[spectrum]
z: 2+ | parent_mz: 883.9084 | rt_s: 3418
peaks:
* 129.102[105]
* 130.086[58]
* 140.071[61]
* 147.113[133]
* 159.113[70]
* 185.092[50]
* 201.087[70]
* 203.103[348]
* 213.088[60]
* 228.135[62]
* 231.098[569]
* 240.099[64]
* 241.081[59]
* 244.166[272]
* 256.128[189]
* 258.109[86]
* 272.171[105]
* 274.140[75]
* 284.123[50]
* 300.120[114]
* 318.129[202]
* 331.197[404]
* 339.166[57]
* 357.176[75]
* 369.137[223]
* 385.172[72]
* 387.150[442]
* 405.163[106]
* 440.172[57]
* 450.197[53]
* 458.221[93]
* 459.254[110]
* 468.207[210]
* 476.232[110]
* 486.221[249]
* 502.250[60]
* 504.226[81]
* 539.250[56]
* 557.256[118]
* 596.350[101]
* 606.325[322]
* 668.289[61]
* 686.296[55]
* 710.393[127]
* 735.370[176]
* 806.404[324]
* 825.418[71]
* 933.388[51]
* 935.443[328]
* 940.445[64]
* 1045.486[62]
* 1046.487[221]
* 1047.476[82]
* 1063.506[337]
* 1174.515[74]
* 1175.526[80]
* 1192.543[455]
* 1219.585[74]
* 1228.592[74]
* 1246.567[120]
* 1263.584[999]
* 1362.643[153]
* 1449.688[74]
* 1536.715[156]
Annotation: 147.113 y1+, 244.166 y2+, 331.197 y3+, 459.254 y4+, 606.325 y5+, 735.370 y6+, 806.404 y7+, 935.443 y8+, 1063.506 y9+, 1192.543 y10+, 1263.584 y11+, 1362.643 y12+, 1449.688 y13+, 1536.715 y14+, 231.098 b2+, 318.129 b3+, 405.163 b4+, 504.226 b5+, 129.102 y1-H2O+, 130.086 y1-NH3+, 1045.486 y9-H2O+, 1046.487 y9-NH3+, 1175.526 y10-NH3+, 1246.567 y11-NH3+, 213.088 b2-H2O+, 300.120 b3-H2O+, 387.150 b4-H2O+, 486.221 b5-H2O+, 557.256 b6-H2O+, 686.296 b7-H2O+, 203.103 a2+, 476.232 a5+, 185.092 internal SP, 201.087 internal AE, 240.099 internal EQ-H2O, 256.128 internal SSV-H2O, 258.109 internal EQ, 274.140 internal SSV
Shortlist:
1) TESSVAEQEAEFQSPK (99%)
Monoisotopic mass: 1765.8006 Da
Backbone bonds with an ion: 14 of 15
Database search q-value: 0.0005
Taxon: Homo sapiens
Precursor neutral mass: 1765.802 Da
Residues the ladder does not order: T1-E2

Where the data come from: Source species: Homo sapiens. Human fingertip amputations were treated with a silicone finger cap with a reservoir from which wound fluid was collected at regular intervals during regeneration. Wound fluid proteomes were profiled by gel-based LC-MS/MS to characterize four clinically defined regeneration phases (coagulation, hypergranulation, proliferation, epithelialization). Each wound fluid sample was separated on a gel and cut into several regions that were measured separately. Experimental condition: material: wound fluid; clinical group: fingertip amputation wound; treatment: silicone finger cap. The digestion used trypsin. The data come from Q Exactive HF.